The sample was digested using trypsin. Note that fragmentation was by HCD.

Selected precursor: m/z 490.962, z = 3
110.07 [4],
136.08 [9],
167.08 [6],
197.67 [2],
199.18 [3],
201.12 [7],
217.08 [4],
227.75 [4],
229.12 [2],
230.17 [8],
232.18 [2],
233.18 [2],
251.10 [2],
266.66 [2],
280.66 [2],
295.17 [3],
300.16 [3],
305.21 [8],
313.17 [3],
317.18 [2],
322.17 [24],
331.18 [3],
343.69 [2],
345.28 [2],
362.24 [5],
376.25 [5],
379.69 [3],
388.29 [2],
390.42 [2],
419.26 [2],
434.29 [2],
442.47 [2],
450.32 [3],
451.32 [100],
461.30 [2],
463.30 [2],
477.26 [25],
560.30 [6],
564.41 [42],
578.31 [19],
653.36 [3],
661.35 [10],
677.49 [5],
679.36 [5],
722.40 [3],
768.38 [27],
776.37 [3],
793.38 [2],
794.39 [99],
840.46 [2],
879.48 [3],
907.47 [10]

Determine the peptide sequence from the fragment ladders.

A neutral mass of 1469.864 Da follows from the precursor at m/z 490.962 with charge 3+.

y ions in order from the C-terminus, measured from water plus a proton (19.018):
y1 451.32: +432.30 = K(+304.21)
y2 564.41: +113.09 = L/I
y3 677.49: +113.08 = L/I
What remains between the final y ion and the whole peptide (MH+)? 793.38 = a gap of unknown composition

b series, read from the N-terminus, beginning at a proton (1.007):
b1 362.24: +361.23 = G with the terminal +304.21
b2 477.26: +115.02 = D
b3 578.31: +101.05 = T
b4 679.36: +101.05 = T
b5 794.39: +115.03 = D
b6 907.47: +113.08 = L/I
Remainder from the last b ion to MH+ minus water: 545.39 = a gap, perhaps K(+304.21) + L/I

So the match is (+304.21)-GDTTDLLK(+304.21), and its mass works out to 1469.859 Da. The ladders do not distinguish L from I.

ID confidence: 0.99
Peak assignments:
y1 +K(+304.21) 451.32
y2 +L 564.41
y3 +L 677.49
b1 +(+304.21)-G 362.24
b2 +D 477.26
b3 +T 578.31
b4 +T 679.36
b5 +D 794.39
b6 +L 907.47
y1-NH3 434.29
b3-H2O 560.30
b4-H2O 661.35
b5-H2O 776.37
a6 879.48
internal DL-CO 201.12
internal DT 217.08
internal DL 229.12
tag ion 305.21